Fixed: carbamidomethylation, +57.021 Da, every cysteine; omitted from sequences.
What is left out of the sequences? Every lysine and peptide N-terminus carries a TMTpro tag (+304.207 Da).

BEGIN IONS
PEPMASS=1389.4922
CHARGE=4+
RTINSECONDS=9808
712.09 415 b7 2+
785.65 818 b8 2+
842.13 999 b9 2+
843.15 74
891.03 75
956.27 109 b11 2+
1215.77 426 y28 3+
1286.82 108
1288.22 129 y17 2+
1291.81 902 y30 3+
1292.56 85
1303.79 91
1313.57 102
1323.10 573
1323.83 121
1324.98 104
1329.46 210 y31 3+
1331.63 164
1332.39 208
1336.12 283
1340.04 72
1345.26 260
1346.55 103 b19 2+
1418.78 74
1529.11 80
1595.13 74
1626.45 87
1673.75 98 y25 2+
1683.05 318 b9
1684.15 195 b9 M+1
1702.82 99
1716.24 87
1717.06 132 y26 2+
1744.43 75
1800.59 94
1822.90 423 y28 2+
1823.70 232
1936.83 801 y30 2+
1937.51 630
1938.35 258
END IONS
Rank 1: KELENAEFIPMPDSPSPLSAAFSESEKDTLPYEELQ(+0.98)GLK [outside chance, 30%]
Neutral mass: 5553.940 Da

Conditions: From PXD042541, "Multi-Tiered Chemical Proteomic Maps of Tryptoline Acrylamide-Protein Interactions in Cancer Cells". The sample was prepared from Homo sapiens. Sample conditions: strain: Ramos; material: cells. Peptides were produced with trypsin as the protease. The fragmentation method was CID. Fragments were measured at unit resolution, so match them within 0.5 m/z.